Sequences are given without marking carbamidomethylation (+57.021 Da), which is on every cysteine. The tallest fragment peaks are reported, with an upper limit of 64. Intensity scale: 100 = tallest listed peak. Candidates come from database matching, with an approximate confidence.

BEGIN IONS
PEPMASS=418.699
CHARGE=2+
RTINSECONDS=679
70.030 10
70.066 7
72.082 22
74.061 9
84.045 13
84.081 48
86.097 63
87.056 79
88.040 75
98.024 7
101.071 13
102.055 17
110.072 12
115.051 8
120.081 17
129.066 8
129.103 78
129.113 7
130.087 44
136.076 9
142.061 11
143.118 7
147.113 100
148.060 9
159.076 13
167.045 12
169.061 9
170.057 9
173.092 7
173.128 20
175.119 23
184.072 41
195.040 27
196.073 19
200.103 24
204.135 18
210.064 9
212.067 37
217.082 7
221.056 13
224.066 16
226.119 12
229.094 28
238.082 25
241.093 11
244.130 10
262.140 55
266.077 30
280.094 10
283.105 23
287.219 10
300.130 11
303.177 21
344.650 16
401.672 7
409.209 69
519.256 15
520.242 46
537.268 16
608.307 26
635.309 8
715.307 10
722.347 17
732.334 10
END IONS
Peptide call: NNAQFDK
Confidence: 0.99
Lower-ranked matches: nothing close
Modified residues: none | Cleavages seen: 6 of 6 | Observed mass: 835.383 Da | Residues the ladder does not order: none
Annotated peaks:
y1	147.113
a1	87.056
y1-H2O	129.103
imm. D	88.040
y3	409.209
y2	262.140
imm. K-NH3	84.081
y4-NH3	520.242
y1-NH3	130.087
b2-NH3	212.067
b2	229.094
y5	608.307
AQ internal	200.103
b3-NH3	283.105
imm. F	120.081
y6	722.347
y4	537.268
y4-H2O	519.256
imm. Q-NH3	84.045
imm. Q	101.071
b3	300.130
y2-H2O	244.130

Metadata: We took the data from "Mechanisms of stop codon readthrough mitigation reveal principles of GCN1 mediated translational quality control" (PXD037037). The study's record names Caenorhabditis elegans and Homo sapiens. The sample was digested using trypsin. The instrument was Q Exactive HF, and the fragmentation method was HCD.